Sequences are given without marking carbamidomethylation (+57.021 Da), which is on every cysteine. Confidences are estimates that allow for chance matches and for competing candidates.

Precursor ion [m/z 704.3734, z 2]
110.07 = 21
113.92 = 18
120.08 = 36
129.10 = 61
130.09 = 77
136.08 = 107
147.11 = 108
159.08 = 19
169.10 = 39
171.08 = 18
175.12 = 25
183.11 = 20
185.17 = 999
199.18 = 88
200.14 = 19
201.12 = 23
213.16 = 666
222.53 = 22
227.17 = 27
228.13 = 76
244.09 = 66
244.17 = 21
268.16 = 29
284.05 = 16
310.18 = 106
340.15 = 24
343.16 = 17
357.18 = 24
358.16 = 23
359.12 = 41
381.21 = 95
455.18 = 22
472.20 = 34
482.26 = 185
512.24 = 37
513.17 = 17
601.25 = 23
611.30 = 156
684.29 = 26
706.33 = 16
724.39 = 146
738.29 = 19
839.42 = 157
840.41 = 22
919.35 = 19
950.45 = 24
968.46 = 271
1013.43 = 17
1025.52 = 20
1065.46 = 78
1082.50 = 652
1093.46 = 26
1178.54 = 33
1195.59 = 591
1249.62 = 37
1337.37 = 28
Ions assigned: 147.11 (y1) | 310.18 (y2) | 381.21 (y3) | 482.26 (y4) | 611.30 (y5) | 724.39 (y6) | 839.42 (y7) | 968.46 (y8) | 1082.50 (y9) | 1195.59 (y10) | 213.16 (b2) | 129.10 (y1-H2O) | 130.09 (y1-NH3) | 950.45 (y8-H2O) | 1065.46 (y9-NH3) | 185.17 (a2) | 199.18 (internal II-CO) | 200.14 (internal IN-CO) | 227.17 (internal II) | 228.13 (internal IN) | 244.09 (internal NE) | 340.15 (internal EDL-H2O) | 357.18 (internal INE) | 358.16 (internal EDL) | 359.12 (internal NED) | 472.20 (internal INED) | 136.08 (immonium Y)
Likeliest peptide: VIINEDLETAYK (0.99)
Calculated monoisotopic mass: 1406.7293 Da
Precursor error: +2.1 ppm
Bonds covered: 10 of 11
Protein's organism: Verticillium dahliae

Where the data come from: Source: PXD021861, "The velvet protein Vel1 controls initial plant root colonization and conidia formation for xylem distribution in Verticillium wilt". This one is from Verticillium dahliae JR2. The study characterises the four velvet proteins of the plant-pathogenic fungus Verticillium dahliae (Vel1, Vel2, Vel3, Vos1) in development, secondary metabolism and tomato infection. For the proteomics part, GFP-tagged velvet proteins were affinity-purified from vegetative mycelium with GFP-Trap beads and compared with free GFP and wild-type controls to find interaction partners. The sample: strain: JR2; material: mycelium; medium: potato dextrose medium; time: 72 h growth; extract: GFP-Trap affinity pull-down. Proteins were cut into peptides with trypsin. The data come from Q Exactive HF. Multiply charged fragments may be listed at their singly charged m/z, since the data were charge-deconvoluted.